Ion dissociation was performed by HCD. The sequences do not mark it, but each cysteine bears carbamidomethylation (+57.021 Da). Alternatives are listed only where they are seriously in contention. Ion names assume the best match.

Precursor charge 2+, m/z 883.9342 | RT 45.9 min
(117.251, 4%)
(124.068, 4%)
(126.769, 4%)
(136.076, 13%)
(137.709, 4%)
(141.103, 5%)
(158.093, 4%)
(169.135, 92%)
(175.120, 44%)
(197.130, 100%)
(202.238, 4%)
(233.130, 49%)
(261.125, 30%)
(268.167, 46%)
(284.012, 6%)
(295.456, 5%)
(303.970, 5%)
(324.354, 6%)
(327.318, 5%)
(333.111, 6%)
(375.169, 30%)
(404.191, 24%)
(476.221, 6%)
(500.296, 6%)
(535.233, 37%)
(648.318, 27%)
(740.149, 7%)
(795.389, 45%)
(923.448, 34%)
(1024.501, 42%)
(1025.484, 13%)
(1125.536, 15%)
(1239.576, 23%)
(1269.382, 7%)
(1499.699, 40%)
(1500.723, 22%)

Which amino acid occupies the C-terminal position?
Arginine [R].

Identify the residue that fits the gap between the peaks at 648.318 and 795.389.
The interval measures 147.071 and matches phenylalanine (F), residue mass 147.068.

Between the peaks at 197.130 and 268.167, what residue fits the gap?
Observed 71.037, residue mass 71.037, matched to alanine (A).

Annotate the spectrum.
136.08 imm Y | 158.09 y1-NH3 | 169.14 a2 | 175.12 y1 | 197.13 b2 | 233.13 int PY-CO | 261.13 int PY | 268.17 b3 | 375.17 int PYN | 404.19 y3 | 476.22 int PYNT | 535.23 y4 | 648.32 y5 | 795.39 y6 | 923.45 y7 | 1024.50 y8 | 1125.54 y9 | 1239.58 y10 | 1499.70 y12

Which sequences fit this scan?
  PVAPYNTTQFLMNDR: 99%

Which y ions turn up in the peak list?
y1, y3, y4, y5, y6, y7, y8, y9, y10 and y12.

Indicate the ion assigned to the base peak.
Ion: b2. m/z: 197.130. Corresponds to the first 2 residues (PV), charge 1+.

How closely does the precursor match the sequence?
The calculated m/z comes out at 883.9302, for an error of +4.6 ppm.

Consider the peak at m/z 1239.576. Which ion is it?
The peak at m/z 1239.576 is y10: the last 10 residues (NTTQFLMNDR), charge 1+.